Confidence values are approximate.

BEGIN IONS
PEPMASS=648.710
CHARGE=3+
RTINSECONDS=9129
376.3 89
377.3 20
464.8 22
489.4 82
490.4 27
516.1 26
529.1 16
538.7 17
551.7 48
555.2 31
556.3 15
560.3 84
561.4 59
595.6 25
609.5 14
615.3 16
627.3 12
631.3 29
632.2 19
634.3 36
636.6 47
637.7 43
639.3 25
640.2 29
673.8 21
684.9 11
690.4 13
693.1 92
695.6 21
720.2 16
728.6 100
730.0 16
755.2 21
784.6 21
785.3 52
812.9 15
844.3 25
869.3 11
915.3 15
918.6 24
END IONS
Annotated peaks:
- 376.3: y1 +K[TMT6plex]
- 489.4: y2 +I
- 560.3: y3 +A
- 538.7: y7++
- 595.6: y8++ +L
- 695.6: y10++ +AE
- 555.2: b5
- 755.2: b7 +AE
- 636.6: b11++
- 693.1: b12++ +I
- 728.6: b13++ +A
- 785.3: b14++ +I
- 377.3: y1 isotope
- 490.4: y2 isotope
- 556.3: b5 isotope
Peptide call: NNINVAELFQQIAIK[TMT6plex], probability 0.99
Mods: a TMT 6/10/11-plex tag on K15; Monoisotopic mass: 1943.1043 Da; Share of listed intensity explained: 55%; Bond coverage: 7 of 14; From protein: Ras-related protein Rab-5C (PAPYR_1535, A0ABQ8UWB4); Species: Paratrimastix pyriformis; Measured neutral mass: 1943.108 Da; Order taken from the database: N1-V5, A6-E7, F9-Q11

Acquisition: Organism(s): Paratrimastix pyriformis. Experimental condition: material: cells; tmt channels: differential centrifugation subcellular fractions (LOPIT). The proteins were cleaved with trypsin. Note that the data were acquired on Orbitrap Fusion with CID fragmentation. Fragment m/z values are accurate only to about 0.5.